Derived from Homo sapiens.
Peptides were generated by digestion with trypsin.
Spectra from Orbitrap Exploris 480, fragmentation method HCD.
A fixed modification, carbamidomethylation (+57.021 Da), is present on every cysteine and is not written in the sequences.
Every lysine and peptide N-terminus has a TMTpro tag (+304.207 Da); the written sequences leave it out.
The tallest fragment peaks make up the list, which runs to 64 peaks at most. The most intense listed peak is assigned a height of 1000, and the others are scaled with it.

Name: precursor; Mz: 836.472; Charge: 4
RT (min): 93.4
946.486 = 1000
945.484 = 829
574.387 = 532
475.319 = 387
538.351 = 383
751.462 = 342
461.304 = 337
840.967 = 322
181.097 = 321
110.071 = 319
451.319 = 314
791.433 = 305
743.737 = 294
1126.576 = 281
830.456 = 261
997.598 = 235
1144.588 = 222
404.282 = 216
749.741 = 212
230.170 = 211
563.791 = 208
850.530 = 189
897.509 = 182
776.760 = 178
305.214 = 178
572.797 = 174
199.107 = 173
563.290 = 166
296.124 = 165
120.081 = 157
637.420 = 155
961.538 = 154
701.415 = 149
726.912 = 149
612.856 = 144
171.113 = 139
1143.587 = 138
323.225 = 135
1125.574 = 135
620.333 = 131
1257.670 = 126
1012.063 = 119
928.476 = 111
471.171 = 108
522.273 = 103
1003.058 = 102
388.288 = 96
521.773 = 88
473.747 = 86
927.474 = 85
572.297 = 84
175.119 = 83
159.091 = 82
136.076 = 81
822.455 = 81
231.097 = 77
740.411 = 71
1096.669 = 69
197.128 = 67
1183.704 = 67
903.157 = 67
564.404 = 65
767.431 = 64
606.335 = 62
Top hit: SGVEKDLDEVLQTHSVFVNVSK
Confidence in the match: almost certain, 99%
PTMs: only the fixed ones | Elemental formula: C130[13C]21H247N31[15N]6O46 | Backbone bonds with an ion: 15 of 21 | Protein: Ribosome maturation protein SBDS (SBDS, Q9Y3A5) | Location: 41-62 | Organism: Homo sapiens | Stretches of unproven order: S1-D6, L7-D8
Explained peaks:
ion	m/z
y(1)	451.32
y(2)	538.35
y(3)	637.42
y(4)	751.46
y(5)	850.53
y(6)	997.60
y(7)	1096.67
y(8)	1183.70
b(6)^2	612.86
b(8)^2	726.91
b(9)^2	791.43
b(10)^2	840.97
b(11)^2	897.51
b(12)^2	961.54
b(13)^2	1012.06
b(15)^3	749.74
b(13)-H2O^2	1003.06
imm. H	110.07
imm. F	120.08
cleaved tag	305.21